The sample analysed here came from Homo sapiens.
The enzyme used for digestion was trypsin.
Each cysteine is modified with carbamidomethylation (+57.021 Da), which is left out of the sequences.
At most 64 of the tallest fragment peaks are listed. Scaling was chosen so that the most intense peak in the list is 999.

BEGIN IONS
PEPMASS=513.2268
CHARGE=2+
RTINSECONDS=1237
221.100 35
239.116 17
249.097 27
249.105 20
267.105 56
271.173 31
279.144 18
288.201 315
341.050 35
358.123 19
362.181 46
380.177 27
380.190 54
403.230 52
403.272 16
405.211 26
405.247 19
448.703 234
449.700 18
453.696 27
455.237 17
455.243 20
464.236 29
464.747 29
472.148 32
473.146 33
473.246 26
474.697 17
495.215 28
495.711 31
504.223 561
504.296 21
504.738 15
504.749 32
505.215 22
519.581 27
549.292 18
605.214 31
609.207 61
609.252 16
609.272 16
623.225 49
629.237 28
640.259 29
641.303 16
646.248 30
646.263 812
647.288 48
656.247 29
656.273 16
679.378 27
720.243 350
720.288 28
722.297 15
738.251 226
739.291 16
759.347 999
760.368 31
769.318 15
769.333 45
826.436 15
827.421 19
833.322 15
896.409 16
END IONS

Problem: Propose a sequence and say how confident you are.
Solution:
#1 EHIY[Phospho]DLR	99%

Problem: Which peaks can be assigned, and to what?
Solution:
239.116 a2
249.097 b2-H2O
267.105 b2
271.173 y2-NH3
288.201 y2
362.181 b3-H2O
380.177 y5++
380.190 b3
403.230 y3
448.703 y6++
464.236 p-H3PO4++
472.148 int(IY[Phospho]D)
504.223 p-H2O++
605.214 b4-H2O
609.207 int(HIY[Phospho]D)
623.225 b4
629.237 y4-NH3
646.263 y4
720.243 b5-H2O
738.251 b5
759.347 y5
833.322 b6-H2O
896.409 y6